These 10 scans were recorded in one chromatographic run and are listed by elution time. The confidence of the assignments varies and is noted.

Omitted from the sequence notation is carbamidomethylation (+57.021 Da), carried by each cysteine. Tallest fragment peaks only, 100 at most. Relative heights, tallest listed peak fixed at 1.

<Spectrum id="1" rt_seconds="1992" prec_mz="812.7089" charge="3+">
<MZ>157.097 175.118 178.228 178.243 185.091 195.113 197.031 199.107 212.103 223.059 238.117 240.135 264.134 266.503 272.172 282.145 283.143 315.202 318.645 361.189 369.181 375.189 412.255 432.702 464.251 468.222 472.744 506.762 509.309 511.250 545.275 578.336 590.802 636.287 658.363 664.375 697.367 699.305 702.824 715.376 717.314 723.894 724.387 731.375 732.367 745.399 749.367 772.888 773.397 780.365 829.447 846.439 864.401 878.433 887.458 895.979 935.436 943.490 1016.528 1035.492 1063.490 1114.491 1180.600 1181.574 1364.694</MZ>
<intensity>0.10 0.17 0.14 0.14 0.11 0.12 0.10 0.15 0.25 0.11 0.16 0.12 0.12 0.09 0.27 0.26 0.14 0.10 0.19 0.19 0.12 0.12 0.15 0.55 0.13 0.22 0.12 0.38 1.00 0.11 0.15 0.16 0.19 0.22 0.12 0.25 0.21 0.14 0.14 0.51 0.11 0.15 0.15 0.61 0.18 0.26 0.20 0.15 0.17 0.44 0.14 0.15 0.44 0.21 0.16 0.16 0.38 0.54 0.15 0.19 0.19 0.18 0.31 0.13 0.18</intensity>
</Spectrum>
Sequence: AAPTTSSSSSPPSPAS[Phospho]PTSLNQGAR
Match confidence: strong, 90%
Lower-ranked matches: none close
Fragment ions: {"y1": 175.118, "b3": 240.135, "int(SPP-H2O)": 264.134, "int(SPP)": 282.145, "y10-H3PO4²⁺": 506.762, "b6-H2O": 511.250, "y5": 545.275, "y12-H3PO4²⁺": 590.802, "y6": 658.363, "y15-H3PO4²⁺": 731.375, "y7": 745.399, "y15²⁺": 780.365, "y8": 846.439, "y9": 943.490, "y12-H3PO4": 1180.600, "y14-H3PO4": 1364.694}

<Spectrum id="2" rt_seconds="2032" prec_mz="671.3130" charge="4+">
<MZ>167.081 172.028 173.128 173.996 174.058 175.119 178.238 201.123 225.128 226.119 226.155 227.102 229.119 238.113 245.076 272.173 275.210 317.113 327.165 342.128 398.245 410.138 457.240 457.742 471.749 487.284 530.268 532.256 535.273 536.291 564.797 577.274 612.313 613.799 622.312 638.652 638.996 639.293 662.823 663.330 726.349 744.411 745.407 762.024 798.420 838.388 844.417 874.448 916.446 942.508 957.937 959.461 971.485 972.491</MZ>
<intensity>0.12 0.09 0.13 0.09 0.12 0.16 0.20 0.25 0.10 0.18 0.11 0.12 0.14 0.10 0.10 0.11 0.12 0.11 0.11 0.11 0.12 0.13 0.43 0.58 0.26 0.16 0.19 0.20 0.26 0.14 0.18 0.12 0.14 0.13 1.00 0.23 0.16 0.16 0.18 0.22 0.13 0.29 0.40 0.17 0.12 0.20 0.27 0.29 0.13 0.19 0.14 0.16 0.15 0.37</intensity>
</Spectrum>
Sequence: unidentified

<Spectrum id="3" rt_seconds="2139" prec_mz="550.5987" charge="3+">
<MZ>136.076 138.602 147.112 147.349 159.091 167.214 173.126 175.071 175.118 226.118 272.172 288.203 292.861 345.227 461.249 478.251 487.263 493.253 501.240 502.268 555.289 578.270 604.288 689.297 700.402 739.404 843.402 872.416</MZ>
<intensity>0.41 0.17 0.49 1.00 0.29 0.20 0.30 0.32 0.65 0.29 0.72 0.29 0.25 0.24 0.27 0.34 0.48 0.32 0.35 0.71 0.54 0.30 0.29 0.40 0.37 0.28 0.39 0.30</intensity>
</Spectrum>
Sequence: no peptide assigned

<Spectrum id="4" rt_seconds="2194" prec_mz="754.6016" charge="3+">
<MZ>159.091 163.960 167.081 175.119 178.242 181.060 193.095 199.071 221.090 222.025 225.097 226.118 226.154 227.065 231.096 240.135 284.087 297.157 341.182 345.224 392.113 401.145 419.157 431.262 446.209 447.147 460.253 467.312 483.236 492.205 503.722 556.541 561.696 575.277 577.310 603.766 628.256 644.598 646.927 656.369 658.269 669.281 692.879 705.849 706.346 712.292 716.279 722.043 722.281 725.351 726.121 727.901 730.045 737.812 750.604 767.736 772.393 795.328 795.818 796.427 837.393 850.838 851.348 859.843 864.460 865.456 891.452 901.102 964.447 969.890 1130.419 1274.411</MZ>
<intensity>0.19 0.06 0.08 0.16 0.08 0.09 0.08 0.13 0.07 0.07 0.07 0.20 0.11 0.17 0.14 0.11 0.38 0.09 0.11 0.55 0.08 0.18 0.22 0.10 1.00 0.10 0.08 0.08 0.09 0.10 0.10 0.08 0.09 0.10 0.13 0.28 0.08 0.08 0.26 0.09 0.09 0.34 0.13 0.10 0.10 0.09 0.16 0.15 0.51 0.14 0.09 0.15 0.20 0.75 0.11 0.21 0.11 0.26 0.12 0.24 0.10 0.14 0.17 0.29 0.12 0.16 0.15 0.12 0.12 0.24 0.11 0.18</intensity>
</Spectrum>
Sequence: unknown

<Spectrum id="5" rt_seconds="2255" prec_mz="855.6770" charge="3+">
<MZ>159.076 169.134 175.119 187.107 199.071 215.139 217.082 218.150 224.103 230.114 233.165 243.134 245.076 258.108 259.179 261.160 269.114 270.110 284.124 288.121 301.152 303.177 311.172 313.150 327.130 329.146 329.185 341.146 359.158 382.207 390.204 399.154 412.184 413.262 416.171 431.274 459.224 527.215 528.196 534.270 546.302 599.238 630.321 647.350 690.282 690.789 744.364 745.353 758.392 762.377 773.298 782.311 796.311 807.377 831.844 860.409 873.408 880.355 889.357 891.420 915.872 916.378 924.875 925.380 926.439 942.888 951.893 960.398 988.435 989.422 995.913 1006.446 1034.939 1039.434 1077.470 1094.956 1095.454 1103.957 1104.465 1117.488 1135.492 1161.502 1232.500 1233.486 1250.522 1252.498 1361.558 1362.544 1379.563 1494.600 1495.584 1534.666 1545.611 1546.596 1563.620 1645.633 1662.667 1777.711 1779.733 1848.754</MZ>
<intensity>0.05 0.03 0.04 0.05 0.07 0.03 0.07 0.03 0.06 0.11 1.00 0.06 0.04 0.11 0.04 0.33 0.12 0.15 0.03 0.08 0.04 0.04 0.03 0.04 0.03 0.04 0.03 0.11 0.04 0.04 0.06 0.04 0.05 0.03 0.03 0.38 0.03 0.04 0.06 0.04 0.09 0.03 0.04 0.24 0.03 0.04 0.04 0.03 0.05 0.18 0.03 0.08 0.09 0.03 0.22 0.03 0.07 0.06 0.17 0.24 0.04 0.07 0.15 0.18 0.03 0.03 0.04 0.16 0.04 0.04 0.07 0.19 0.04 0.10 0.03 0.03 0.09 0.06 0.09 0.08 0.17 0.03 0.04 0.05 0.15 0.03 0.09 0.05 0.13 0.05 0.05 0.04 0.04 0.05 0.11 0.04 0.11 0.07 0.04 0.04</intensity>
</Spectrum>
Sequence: FLESAAADVS[Phospho]DEDEDEDTDGRAK
Match confidence: very strong, 99%
Lower-ranked matches: none close
Fragment ions: {"int(SA)": 159.076, "int(ES-H2O)": 199.071, "int(LE-CO)": 215.139, "int(ES)": 217.082, "y2": 218.150, "int(SAA)": 230.114, "a2": 233.165, "int(LE)": 243.134, "int(DE)": 245.076, "int(AAD)": 258.108, "b2": 261.160, "int(ESA-H2O)": 270.110, "int(ESA)": 288.121, "int(SAAA)": 301.152, "int(AAAD)": 329.146, "int(ESAA)": 359.158, "b3": 390.204, "y4-H2O": 413.262, "y4": 431.274, "b4-H2O": 459.224, "y5": 546.302, "y6-NH3": 630.321, "y6": 647.350, "y12²⁺": 690.282, "y12²⁺ M+1": 690.789, "y7-H2O": 744.364, "y7-NH3": 745.353, "y7": 762.377, "y14-H3PO4²⁺": 782.311, "y15-H3PO4²⁺": 831.844, "y8-H2O": 873.408, "y16-H3PO4²⁺": 889.357, "y8": 891.420, "y17-H3PO4²⁺": 924.875, "y17-H3PO4²⁺ M+1": 925.380, "y18-H3PO4²⁺": 960.398, "y9-H2O": 988.435, "y9-NH3": 989.422, "y19-H3PO4²⁺": 995.913, "y9": 1006.446, "y20-H3PO4²⁺": 1039.434, "y21-H3PO4²⁺": 1103.957, "y21-H3PO4²⁺ M+1": 1104.465, "y10-H2O": 1117.488, "y10": 1135.492, "y11-H2O": 1232.500, "y11-NH3": 1233.486, "y11": 1250.522, "y12-H2O": 1361.558, "y12-NH3": 1362.544, "y12": 1379.563, "y13": 1494.600, "y14-H3PO4": 1563.620, "y15-H3PO4": 1662.667, "y16-H3PO4": 1777.711, "y17-H3PO4": 1848.754}

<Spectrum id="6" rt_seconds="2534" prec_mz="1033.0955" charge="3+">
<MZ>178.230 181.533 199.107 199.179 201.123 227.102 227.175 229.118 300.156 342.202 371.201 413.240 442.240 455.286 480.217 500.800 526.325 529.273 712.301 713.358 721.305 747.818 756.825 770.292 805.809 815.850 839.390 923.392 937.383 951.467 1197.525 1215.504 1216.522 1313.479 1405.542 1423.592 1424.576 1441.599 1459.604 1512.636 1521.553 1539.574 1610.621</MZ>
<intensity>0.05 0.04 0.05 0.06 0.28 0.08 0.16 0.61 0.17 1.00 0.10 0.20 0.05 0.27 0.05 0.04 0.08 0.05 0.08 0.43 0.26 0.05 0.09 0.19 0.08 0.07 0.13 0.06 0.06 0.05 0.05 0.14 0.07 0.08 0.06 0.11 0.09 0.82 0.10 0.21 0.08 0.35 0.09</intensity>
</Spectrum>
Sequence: unidentified

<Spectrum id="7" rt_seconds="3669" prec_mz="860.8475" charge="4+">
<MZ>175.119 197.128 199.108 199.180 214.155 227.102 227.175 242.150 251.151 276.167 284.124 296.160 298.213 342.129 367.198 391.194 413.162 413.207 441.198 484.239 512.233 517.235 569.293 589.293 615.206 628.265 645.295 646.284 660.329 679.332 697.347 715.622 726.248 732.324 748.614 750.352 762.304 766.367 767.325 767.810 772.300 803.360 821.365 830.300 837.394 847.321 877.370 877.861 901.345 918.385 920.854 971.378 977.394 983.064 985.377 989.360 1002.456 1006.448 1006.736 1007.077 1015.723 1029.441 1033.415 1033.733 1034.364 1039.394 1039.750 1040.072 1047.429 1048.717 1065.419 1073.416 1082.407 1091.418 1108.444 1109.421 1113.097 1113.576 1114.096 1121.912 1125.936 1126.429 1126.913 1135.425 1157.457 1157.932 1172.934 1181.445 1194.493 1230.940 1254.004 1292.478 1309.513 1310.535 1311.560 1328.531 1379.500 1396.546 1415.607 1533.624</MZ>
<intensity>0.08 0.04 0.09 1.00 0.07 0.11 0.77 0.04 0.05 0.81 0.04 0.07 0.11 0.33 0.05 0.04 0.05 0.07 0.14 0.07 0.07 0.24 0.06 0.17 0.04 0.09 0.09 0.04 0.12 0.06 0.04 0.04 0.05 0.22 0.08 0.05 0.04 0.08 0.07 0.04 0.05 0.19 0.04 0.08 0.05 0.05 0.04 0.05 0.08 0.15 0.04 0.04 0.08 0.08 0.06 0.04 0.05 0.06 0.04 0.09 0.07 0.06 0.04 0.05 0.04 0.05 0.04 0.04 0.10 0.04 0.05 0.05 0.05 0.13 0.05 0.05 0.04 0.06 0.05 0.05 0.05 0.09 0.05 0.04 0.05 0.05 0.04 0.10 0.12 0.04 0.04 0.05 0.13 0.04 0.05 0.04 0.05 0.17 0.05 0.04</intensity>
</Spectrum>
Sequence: LLAPEDVKQS[Phospho]PDEFCHSDFEDASQGS[Phospho]DTR
Match confidence: very strong, 98%
Lower-ranked matches: none close
Fragment ions: {"y1": 175.119, "int(PE-CO)": 199.108, "a2": 199.180, "int(PE)": 227.102, "b2": 227.175, "y2": 276.167, "b3": 298.213, "int(PED)": 342.129, "y3": 391.194, "int(PEDV)": 441.198, "y5-H3PO4": 517.235, "int(PEDVK)": 569.293, "y5": 615.206, "y6-H3PO4": 645.295, "int(PEDVKQ)": 697.347, "y6-NH3": 726.248, "y7-H3PO4": 732.324, "y14-H3PO4²⁺": 767.325, "y8-H3PO4": 803.360, "y7": 830.300, "y15-H3PO4²⁺": 847.321, "y8": 901.345, "y9-H3PO4": 918.385, "y16-H3PO4²⁺": 920.854, "y17-H3PO4²⁺": 985.377, "y17²⁺": 1034.364, "y10-H3PO4": 1047.429, "y19-H3PO4²⁺": 1091.418, "y11-H3PO4": 1194.493, "y11": 1292.478, "y12-H3PO4": 1309.513, "y13-H3PO4": 1396.546, "y14-H3PO4": 1533.624}

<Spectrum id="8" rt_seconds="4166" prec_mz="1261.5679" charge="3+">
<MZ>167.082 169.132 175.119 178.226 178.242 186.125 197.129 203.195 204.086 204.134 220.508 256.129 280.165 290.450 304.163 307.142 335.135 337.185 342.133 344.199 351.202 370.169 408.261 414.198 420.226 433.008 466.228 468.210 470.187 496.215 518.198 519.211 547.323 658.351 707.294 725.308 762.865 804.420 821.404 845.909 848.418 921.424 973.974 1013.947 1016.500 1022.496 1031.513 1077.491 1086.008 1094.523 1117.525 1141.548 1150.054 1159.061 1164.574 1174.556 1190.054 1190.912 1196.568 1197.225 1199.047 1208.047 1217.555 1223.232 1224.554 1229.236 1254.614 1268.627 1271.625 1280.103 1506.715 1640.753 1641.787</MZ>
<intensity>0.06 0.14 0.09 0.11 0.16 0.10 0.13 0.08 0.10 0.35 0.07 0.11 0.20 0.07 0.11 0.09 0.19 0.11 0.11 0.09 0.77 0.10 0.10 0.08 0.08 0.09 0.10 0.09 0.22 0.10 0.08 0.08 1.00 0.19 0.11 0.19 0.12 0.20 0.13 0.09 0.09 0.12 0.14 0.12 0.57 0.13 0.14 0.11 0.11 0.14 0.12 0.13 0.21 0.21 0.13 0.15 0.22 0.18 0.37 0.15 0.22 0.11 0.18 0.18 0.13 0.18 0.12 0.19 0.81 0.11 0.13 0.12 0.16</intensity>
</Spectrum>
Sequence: EGS[Phospho]PLKEESLAREDS[Phospho]PLGSPGSQPGTPDEQPVFGK
Match confidence: very weak, 35%
Lower-ranked matches: EGS[Phospho]PLKEESLAREDSPLGS[Phospho]PGSQPGTPDEQPVFGK - very weak, 25%; EGS[Phospho]PLKEES[Phospho]LAREDSPLGSPGSQPGTPDEQPVFGK - very weak, 5%; EGS[Phospho]PLKEESLAREDSPLGSPGS[Phospho]QPGTPDEQPVFGK - very weak, 5%; other - very weak, 30%
Positional isomers that this scan does not fully resolve.
Fragment ions, taking the likeliest candidate: {"y2-H2O": 186.125, "y2": 204.134, "int(PGT)": 256.129, "int(VFG)": 304.163, "int(PVF)": 344.199, "y3": 351.202, "int(PGSQ)": 370.169, "b5-H3PO4": 466.228, "int(PGTPD)": 468.210, "int(PDEQ)": 470.187, "b9²⁺": 519.211, "y5": 547.323, "y6-NH3": 658.351, "y7": 804.420, "y9": 1016.500, "y12": 1271.625}

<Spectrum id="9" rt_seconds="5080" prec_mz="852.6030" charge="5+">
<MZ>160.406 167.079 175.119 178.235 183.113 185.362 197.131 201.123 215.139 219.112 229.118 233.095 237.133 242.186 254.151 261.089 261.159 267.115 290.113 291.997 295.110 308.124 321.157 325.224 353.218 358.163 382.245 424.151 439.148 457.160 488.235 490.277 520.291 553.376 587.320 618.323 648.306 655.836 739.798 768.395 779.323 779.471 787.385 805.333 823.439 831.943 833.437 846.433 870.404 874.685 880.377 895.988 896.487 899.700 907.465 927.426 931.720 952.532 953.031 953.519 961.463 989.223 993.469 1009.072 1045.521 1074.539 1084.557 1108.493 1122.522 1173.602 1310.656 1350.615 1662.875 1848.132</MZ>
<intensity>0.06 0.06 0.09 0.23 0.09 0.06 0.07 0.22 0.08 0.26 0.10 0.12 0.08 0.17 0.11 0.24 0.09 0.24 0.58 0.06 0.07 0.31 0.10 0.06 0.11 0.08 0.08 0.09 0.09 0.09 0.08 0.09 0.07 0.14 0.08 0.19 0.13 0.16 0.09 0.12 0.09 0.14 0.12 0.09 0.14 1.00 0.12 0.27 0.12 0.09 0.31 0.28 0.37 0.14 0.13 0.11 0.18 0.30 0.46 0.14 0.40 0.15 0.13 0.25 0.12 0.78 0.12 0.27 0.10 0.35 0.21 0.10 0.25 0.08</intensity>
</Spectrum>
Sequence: GSYMEVEDNRS[Phospho]QVET[Phospho]EDLILKPGVVHVIDIDRGEEK
Match confidence: moderate, 65%
Lower-ranked matches: GS[Phospho]YMEVEDNRS[Phospho]QVETEDLILKPGVVHVIDIDRGEEK - very weak, 15%; GS[Phospho]YMEVEDNRSQVET[Phospho]EDLILKPGVVHVIDIDRGEEK - very weak, 5%
Positional isomers that this scan does not fully resolve.
Fragment ions, taking the likeliest candidate: {"int(EV-CO)": 201.123, "int(EV)": 229.118, "int(ME-CO)": 233.095, "int(VH)": 237.133, "int(LK)": 242.186, "int(PGV)": 254.151, "int(ME)": 261.089, "int(YM-CO)": 267.115, "b3-H2O": 290.113, "int(YM)": 295.110, "b3": 308.124, "y8³⁺": 321.157, "int(PGVV)": 353.218, "int(EVE)": 358.163, "int(KPGV)": 382.245, "int(YME)": 424.151, "int(PGVVH)": 490.277, "y5": 618.323, "y11²⁺": 655.836, "y15-NH3²⁺": 823.439, "y15²⁺": 831.943, "y7": 846.433, "y16²⁺": 895.988, "y16²⁺ M+1": 896.487, "y17²⁺": 952.532, "y17²⁺ M+1": 953.031, "y8": 961.463, "y18²⁺": 1009.072, "y9": 1074.539, "y10": 1173.602, "y11": 1310.656, "y15": 1662.875}

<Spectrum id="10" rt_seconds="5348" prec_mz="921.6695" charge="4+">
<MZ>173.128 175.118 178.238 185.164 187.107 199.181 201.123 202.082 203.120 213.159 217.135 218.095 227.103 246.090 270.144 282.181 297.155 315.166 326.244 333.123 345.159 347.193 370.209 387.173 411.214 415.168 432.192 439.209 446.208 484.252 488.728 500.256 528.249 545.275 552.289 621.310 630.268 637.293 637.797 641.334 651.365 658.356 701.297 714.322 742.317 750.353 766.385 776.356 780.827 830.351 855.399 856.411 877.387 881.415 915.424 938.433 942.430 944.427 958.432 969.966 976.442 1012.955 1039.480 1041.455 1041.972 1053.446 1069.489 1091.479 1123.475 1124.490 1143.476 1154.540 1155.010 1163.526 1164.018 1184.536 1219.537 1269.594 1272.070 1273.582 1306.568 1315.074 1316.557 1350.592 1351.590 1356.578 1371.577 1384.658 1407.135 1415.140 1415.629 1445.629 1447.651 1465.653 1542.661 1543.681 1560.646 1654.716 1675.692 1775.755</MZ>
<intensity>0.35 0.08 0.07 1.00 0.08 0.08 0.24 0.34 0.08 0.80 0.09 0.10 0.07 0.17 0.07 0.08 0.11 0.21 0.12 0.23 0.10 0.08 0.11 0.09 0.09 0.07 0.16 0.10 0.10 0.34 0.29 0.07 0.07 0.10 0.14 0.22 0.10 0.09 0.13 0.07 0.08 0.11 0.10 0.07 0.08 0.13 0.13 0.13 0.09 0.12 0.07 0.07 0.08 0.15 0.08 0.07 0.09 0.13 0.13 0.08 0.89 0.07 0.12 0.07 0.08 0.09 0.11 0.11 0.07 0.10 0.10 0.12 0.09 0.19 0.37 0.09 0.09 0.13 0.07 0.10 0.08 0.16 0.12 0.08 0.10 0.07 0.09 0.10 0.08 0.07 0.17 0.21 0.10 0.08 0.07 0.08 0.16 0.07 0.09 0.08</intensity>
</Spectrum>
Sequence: VILSNMVSISSEPFGHLVDDGDIS[Phospho]DPEEHHAEK
Match confidence: very strong, 99%
Lower-ranked matches: none close
Fragment ions: {"int(LS-CO)": 173.128, "a2": 185.164, "int(VS)": 187.107, "int(LS)": 201.123, "int(SN)": 202.082, "b2": 213.159, "int(NM-CO)": 218.095, "int(EP)": 227.103, "int(NM)": 246.090, "int(LSN-H2O)": 297.155, "int(LSN)": 315.166, "b3": 326.244, "int(SNM)": 333.123, "int(NMV)": 345.159, "y3": 347.193, "int(SNMV)": 432.192, "int(PFGH)": 439.209, "int(LSNM)": 446.208, "y4": 484.252, "y8²⁺": 488.728, "y5": 621.310, "int(PEEHH)": 630.268, "y11-H3PO4²⁺": 637.293, "y11-H3PO4²⁺ M+1": 637.797, "b6-NH3": 641.334, "int(PFGHLV)": 651.365, "b6": 658.356, "int(PEEHHA)": 701.297, "y6": 750.353, "y14-H3PO4²⁺": 780.827, "y17-H3PO4²⁺": 944.427, "y8-H2O": 958.432, "y8": 976.442, "y18-H3PO4²⁺": 1012.955, "y19-H3PO4²⁺": 1041.455, "y9": 1091.479, "y21-H3PO4²⁺": 1163.526, "y21-H3PO4²⁺ M+1": 1164.018, "y11-H3PO4": 1273.582, "y24-H3PO4²⁺": 1315.074, "y26-H3PO4²⁺": 1415.140, "y13-H3PO4": 1445.629, "y14-H3PO4": 1560.646, "y15-H3PO4": 1675.692}

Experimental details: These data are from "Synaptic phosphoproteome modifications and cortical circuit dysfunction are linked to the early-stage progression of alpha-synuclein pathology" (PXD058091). The sample under study is from Mus musculus. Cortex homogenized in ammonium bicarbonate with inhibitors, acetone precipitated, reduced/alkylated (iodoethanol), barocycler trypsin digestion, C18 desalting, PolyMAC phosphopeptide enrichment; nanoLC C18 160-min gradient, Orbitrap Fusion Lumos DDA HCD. Digestion of the proteins employed trypsin. Measured on Orbitrap Fusion Lumos (HCD).